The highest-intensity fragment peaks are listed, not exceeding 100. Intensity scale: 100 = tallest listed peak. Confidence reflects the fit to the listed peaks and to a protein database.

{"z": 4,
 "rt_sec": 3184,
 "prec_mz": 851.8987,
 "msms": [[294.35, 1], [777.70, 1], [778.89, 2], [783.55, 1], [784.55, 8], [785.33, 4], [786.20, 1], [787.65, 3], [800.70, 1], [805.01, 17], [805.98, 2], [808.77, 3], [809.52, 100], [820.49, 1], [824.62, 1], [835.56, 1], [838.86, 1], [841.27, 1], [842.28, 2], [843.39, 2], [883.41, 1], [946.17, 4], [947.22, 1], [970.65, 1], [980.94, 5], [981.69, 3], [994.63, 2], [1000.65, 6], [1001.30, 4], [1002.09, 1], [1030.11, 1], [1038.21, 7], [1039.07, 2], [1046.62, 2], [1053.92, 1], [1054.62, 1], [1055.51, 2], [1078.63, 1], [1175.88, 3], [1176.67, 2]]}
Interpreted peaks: 787.65 -> y6, 1175.88 -> y20^2, 784.55 -> y20^3, 946.17 -> y24^3
Match: GDPHYSFNHPFSINNLMSSSEQQHKLDFK
How sure: 90%
Mods: none; Matched intensity: 9%; Backbone bonds with an ion: 3 of 28; Protein: Hepatocyte nuclear factor 3-alpha (FOXA1, P55317); Location: 390-418; Protein's organism: Homo sapiens; Measured neutral mass: 3403.566 Da

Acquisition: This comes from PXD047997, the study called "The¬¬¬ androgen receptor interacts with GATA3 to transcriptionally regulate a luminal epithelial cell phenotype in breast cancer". The sample was taken from Homo sapiens. The sample: material: breast cancer cell line chromatin; extract: chromatin immunoprecipitation (RIME). Cleaved with trypsin. How were the spectra acquired? On LTQ Orbitrap Velos, using CID. MS2 resolution: low (0.5 m/z tolerance).